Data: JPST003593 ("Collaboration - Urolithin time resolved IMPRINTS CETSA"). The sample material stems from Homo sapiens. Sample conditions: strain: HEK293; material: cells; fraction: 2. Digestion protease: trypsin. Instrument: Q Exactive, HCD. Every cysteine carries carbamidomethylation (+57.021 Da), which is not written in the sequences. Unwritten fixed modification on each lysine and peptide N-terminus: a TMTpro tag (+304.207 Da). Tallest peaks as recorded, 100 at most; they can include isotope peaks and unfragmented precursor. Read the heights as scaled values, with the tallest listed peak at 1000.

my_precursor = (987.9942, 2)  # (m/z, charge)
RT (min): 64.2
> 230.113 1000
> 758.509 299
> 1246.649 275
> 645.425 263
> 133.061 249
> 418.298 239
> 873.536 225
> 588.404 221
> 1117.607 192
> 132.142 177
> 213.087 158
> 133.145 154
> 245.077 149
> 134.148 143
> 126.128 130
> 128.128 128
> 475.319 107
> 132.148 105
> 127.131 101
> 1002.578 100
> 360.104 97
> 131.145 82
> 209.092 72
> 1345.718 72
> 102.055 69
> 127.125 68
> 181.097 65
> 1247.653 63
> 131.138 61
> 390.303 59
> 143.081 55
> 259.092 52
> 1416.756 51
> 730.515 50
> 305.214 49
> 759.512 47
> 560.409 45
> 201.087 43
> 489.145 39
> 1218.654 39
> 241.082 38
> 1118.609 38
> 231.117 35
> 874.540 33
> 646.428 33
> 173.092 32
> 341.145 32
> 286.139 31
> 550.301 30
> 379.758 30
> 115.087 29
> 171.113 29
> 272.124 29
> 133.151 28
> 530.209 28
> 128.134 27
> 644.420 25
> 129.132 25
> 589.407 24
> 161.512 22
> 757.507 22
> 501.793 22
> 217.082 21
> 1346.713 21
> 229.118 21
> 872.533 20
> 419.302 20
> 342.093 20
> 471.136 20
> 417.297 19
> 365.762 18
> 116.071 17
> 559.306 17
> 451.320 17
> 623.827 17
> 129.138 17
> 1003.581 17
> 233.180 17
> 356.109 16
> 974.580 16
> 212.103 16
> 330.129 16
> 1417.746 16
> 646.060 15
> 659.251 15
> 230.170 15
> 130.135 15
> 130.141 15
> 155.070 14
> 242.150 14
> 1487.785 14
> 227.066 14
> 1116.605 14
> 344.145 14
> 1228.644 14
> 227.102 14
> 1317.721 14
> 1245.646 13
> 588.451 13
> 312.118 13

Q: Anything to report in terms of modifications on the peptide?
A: Negative.

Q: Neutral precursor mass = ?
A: First m/z − 1.00728, then × 2: 1973.974 Da.

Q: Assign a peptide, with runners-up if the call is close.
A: LGLGIDEDEVAAEEPN
ID confidence: 99%

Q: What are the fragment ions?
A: 102.055 imm(E), 115.087 int(AA-28), 126.128 reporter ion, 127.125 reporter ion, 127.131 reporter ion, 128.128 reporter ion, 128.134 reporter ion, 129.132 reporter ion, 129.138 reporter ion, 130.135 reporter ion, 130.141 reporter ion, 131.138 reporter ion, 131.145 reporter ion, 132.142 reporter ion, 132.148 reporter ion, 133.145 reporter ion, 133.151 reporter ion, 134.148 reporter ion, 143.081 int(AA), 171.113 int(GL), 173.092 int(AE-28), 201.087 int(AE), 209.092 int(EP-18), 212.103 y2-18, 213.087 y2-17, 217.082 int(DE-28), 227.066 int(DE-18), 227.102 int(EP), 229.118 int(ID), 230.113 y2, 231.117 y2 13C, 241.082 int(EE-18), 242.150 int(VAA), 245.077 int(DE), 259.092 int(EE), 272.124 int(AAE), 286.139 int(GID), 305.214 tag ion, 312.118 int(AEE-18), 330.129 int(AEE), 341.145 y3-18, 342.093 int(DED-18), 344.145 int(DEV), 360.104 int(DED), 390.303 a1, 418.298 b1, 419.302 b1 13C, 475.319 b2, 489.145 int(DEDE), 560.409 a3, 588.404 b3, 589.407 b3 13C, 645.425 b4, 646.428 b4 13C, 730.515 a5, 758.509 b5, 759.512 b5 13C, 873.536 b6, 874.540 b6 13C, 974.580 a7, 1002.578 b7, 1003.581 b7 13C, 1117.607 b8, 1118.609 b8 13C, 1218.654 a9, 1228.644 b9-18, 1246.649 b9, 1247.653 b9 13C, 1317.721 a10, 1345.718 b10, 1346.713 b10 13C, 1416.756 b11, 1487.785 b12

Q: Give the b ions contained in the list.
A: b1, b2, b3, b4, b5, b6, b7, b8, b9, b10, b11 and b12.

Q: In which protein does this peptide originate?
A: Heat shock protein HSP 90-beta (HSP90AB1, P08238), residues 686 to 701.